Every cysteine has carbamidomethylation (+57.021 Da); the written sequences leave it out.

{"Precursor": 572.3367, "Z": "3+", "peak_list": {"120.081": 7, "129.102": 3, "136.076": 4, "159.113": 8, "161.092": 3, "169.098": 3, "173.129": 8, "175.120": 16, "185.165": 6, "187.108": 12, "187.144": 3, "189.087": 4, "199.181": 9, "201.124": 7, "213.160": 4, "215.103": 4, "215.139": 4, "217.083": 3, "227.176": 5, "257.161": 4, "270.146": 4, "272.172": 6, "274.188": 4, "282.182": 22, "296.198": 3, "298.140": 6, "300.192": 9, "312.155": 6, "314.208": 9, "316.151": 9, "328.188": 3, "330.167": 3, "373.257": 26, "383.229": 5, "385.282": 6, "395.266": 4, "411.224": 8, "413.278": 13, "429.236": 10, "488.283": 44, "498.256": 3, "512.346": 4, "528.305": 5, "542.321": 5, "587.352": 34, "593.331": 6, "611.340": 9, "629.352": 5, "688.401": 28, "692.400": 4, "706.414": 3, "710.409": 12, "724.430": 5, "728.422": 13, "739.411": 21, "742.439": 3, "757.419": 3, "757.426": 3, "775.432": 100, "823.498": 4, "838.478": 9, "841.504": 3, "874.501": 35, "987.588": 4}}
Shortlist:
1) VSLIVDTLVSTVDVVR, near certain, 99%
Elemental formula: C76H135N19O25
Theoretical neutral mass: 1713.9877 Da
Mass error: +0.4 ppm
Share of listed intensity explained: 83%
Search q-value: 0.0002
Source protein: Adenylyl cyclase-associated protein (SMACR_01847, A0A8S9A8E0)
Position in protein: 424-439
Protein's organism: Sordaria macrospora
Measured neutral mass: 1713.988 Da
Identified fragments:
775.432 y7
488.283 y4
874.501 y8
587.352 y5
688.401 y6
373.257 y3
282.182 b3-H2O
175.120 y1
413.278 b4
728.422 b7
187.108 b2
710.409 b7-H2O
429.236 int(IVDT)
314.208 int(SLI)
316.151 int(VDT)
300.192 b3
199.181 int(LI-CO)
159.113 a2
173.129 int(SL-CO)
201.124 int(SL)
593.331 y11-H2O 2+
385.282 a4
185.165 int(IV-CO)
298.140 int(VDT-H2O)
312.155 int(DTL-H2O)
227.176 int(LI)
823.498 b8-H2O
215.103 int(VD)
987.588 y9
274.188 y2
512.346 b5
189.087 int(ST)
395.266 b4-H2O
213.160 int(IV)
215.139 int(TL)
257.161 y2-NH3
187.144 int(TL-CO)
330.167 int(DTL)
161.092 int(ST-CO)
296.198 int(SLI-H2O)
841.504 b8
169.098 b2-H2O
217.083 int(DT)
757.419 y7-H2O
328.188 int(IVD)

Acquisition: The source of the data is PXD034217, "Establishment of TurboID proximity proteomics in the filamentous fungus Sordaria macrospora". Species of origin: Sordaria macrospora. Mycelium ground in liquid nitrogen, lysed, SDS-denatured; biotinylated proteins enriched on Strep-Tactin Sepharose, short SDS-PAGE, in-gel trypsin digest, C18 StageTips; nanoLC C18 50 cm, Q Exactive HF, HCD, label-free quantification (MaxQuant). Recorded for this sample: material: mycelium; medium: Sordaria Westergaard's medium with 50 nM biotin and 40 mg/L arginine; time: 4 days growth; treatment: biotin boost 10 µM, 30 min; extract: biotin affinity purification (Strep-Tactin). Cleavage enzyme: trypsin. Acquisition was done on Q Exactive HF. Where isotope peaks gave a fragment's charge, it was converted to its singly charged m/z.